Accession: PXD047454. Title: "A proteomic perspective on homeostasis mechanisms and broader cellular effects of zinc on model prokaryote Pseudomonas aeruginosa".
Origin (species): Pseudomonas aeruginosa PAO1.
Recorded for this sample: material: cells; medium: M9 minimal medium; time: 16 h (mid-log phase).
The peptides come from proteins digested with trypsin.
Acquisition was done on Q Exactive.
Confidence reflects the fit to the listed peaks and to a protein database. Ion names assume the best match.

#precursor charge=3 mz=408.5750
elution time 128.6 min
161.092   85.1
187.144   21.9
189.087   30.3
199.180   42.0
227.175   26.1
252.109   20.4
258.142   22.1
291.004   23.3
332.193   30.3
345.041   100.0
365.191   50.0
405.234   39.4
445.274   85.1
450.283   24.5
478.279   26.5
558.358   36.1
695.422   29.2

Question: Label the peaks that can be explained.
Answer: 332.193: y(3), 445.274: y(4), 558.358: y(5), 695.422: y(6), 405.234: y(7)^2, 189.087: b(2), 258.142: y(2)-NH3, 161.092: a(2), 199.180: int LL-CO, 227.175: int LL, 252.109: int NH, 365.191: int LNH, 478.279: int LLNH

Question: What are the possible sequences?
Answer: STLLNHILGQK (99%)

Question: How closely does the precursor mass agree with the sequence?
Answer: A theoretical m/z of 408.5751 puts the error at -0.2 ppm.

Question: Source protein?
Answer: GTPase Era (era, Q9XCX8), residues 28 to 38.

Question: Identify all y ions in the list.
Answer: y3, y4, y5, y6 and y7.